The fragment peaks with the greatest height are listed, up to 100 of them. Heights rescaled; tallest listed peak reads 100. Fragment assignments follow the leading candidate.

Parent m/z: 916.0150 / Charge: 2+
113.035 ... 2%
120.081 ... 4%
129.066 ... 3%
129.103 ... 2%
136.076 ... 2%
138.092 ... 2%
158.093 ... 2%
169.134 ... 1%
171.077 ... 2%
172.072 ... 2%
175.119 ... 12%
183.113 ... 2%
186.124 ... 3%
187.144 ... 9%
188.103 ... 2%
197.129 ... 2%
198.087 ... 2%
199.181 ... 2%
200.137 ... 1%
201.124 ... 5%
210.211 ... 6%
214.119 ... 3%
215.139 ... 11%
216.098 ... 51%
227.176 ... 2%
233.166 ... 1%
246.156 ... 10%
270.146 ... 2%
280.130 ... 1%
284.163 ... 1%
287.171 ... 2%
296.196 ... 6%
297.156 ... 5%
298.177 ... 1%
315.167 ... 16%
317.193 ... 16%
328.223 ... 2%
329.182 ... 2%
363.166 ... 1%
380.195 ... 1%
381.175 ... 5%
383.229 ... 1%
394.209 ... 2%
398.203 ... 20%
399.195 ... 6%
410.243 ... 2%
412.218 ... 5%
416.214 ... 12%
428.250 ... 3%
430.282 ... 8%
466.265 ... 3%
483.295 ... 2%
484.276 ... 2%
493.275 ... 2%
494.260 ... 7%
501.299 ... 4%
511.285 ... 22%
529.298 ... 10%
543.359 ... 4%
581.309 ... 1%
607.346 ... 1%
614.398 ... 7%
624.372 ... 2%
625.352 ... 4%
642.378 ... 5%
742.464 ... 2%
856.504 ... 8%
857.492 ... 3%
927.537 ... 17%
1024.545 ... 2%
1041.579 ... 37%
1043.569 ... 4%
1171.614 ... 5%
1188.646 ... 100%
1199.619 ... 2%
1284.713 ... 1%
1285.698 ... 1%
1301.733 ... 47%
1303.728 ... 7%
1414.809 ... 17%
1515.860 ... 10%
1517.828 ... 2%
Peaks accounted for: 175.119 y1 +R; 246.156 y2 +A; 317.193 y3 +A; 430.282 y4 +L; 543.359 y5 +L; 614.398 y6 +A; 742.464 y7 +Q; 856.504 y8 +N; 927.537 y9 +A; 1041.579 y10 +N; 1188.646 y11 +F; 1301.733 y12 +I; 1414.809 y13 +L; 1515.860 y14 +T; 216.098 b2 +TN; 315.167 b3 +V; 416.214 b4 +T; 529.298 b5 +L; 642.378 b6 +I; 158.093 y1-17; 1024.545 y10-17; 1171.614 y11-17; 1284.713 y12-17; 198.087 b2-18; 297.156 b3-18; 398.203 b4-18; 511.285 b5-18; 624.372 b6-18; 625.352 b6-17; 188.103 a2; 287.171 a3; 501.299 a5; 183.113 int VT-18; 186.124 int NV-28; 187.144 int TL-28; 197.129 int TL-18; 199.181 int LI-28; 201.124 int VT; 214.119 int NV; 215.139 int TL; 227.176 int LI; 328.223 int TLI; 428.250 int NVTL; 120.081 imm(F)
Suggested sequence: TNVTLIFNANQALLAAR picked at isotope +1
Certainty: probable
Chemical formula: C81H136N24O24; Precursor neutral mass: 1830.015 Da (M+1 peak)

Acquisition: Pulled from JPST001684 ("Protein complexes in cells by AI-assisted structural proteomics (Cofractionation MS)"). Sample organism: Bacillus subtilis subsp. subtilis str. 168. Conditions of this sample: strain: 168. Digestion: trypsin. MS/MS acquired on Q Exactive.